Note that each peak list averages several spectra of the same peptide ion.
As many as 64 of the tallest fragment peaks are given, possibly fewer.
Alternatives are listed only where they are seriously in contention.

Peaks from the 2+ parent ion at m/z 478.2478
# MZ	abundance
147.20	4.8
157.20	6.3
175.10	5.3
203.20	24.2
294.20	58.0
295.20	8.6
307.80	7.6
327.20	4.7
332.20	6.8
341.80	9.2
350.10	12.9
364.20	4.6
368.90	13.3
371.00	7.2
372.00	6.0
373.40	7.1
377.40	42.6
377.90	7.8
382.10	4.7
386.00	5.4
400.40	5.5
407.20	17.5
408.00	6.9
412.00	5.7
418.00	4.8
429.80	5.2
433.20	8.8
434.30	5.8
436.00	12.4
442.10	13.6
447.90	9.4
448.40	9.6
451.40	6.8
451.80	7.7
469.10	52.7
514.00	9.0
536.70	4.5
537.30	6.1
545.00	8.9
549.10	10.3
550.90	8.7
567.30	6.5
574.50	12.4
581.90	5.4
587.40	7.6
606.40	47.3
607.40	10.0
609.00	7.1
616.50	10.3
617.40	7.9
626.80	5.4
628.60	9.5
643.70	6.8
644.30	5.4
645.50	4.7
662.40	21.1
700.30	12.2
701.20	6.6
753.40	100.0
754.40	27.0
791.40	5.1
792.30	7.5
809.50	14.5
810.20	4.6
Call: SDFQALFK (confidence 0.99)
Intensity explained: 58%
Bond coverage: 5 of 7
Protein match: Glutaredoxin-1 (grx1, O36032)
Taxon: Schizosaccharomyces pombe
Order taken from the database: S1-D2, Q4-A5
Identified fragments: {"y1": 147.20, "a2": 175.10, "b2": 203.20, "y2": 294.20, "b3-H2O": 332.20, "b3": 350.10, "y6²⁺": 377.40, "y3": 407.20, "precursor-H2O²⁺": 469.10, "b5": 549.10, "y5": 606.40, "y5 M+1": 607.40, "b6-H2O": 644.30, "b6": 662.40, "y6": 753.40, "y6 M+1": 754.40, "b7-H2O": 791.40, "b7-NH3": 792.30, "b7": 809.50}

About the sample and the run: The analysed material came from Schizosaccharomyces pombe. Method used for fragmentation: CID. Fragment m/z values are accurate only to about 0.5.